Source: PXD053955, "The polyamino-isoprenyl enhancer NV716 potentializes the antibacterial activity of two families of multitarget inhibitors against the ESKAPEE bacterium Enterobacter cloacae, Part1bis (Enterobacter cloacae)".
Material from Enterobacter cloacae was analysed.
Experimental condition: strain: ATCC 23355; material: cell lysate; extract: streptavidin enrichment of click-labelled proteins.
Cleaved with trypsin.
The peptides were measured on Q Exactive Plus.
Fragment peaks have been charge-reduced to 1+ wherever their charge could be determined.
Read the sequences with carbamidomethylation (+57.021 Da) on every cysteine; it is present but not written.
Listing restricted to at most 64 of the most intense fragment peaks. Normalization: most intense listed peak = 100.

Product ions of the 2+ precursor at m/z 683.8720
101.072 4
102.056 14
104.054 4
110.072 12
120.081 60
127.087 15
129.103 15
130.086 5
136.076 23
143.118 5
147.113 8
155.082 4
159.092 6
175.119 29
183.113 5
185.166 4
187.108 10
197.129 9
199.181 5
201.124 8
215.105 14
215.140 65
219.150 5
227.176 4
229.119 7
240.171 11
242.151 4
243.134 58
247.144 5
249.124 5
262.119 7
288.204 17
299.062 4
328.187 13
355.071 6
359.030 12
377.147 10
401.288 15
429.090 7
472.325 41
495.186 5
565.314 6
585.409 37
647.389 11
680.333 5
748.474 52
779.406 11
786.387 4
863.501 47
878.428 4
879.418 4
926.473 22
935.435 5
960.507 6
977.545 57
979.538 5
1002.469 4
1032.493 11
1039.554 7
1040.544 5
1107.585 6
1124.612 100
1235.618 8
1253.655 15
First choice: LEFNDYLALLR (99%)
Formula: C64H99N15O18; Theoretical neutral mass: 1365.7293 Da; Matched intensity: 67%; Protein match: TDP-N-acetylfucosamine:lipid II N-acetylfucosaminyltransferase (wecF, A0A7H8UAG0); Residues: 252-262; Protein's organism: Enterobacter cloacae; Neutral mass: 1365.729 Da
Peak labels:
- y9, 1124.612
- a2, 215.140
- imm. F, 120.081
- b2, 243.134
- y8, 977.545
- y6, 748.474
- y7, 863.501
- y4, 472.325
- y5, 585.409
- y1, 175.119
- imm. Y, 136.076
- y2, 288.204
- y10, 1253.655
- y3, 401.288
- imm. E, 102.056
- FND internal, 377.147
- FN internal, 262.119
- y9-NH3, 1107.585
- LL-CO internal, 199.181
- LL internal, 227.176